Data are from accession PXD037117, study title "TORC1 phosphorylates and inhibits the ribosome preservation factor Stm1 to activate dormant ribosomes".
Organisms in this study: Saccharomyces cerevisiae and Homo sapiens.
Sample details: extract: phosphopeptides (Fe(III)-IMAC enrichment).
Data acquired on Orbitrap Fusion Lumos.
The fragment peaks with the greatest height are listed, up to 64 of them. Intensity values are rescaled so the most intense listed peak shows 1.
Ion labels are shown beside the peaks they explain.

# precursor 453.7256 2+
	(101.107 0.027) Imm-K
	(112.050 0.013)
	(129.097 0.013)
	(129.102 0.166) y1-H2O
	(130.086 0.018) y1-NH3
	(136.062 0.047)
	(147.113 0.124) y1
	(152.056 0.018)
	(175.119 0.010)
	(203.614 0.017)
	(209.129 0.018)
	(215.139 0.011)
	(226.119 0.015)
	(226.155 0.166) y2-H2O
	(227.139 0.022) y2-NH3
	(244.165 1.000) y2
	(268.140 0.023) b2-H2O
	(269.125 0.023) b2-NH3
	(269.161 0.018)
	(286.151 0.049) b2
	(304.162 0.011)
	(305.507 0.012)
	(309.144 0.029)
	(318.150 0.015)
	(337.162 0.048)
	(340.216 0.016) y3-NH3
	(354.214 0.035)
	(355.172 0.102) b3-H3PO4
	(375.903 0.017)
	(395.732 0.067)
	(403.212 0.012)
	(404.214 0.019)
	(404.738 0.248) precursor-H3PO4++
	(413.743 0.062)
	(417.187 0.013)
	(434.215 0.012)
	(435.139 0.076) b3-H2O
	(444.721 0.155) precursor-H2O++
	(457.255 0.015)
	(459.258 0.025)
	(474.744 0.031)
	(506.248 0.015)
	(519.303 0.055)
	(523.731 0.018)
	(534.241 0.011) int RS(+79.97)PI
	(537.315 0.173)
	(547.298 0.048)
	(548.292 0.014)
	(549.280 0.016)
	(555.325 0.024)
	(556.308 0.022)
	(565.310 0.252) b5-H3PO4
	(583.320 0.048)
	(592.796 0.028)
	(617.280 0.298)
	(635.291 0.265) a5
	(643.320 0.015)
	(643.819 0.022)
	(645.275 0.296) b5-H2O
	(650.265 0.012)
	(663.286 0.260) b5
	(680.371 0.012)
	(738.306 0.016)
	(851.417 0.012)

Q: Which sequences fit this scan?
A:
  ERS(+79.97)PIPK	99%

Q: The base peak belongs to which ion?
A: At m/z 244.165: y2, corresponding to the last 2 residues (PK), charge 1+.

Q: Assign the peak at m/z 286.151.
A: m/z 286.151 is assigned as b2, that is, the first 2 residues (ER), charge 1+.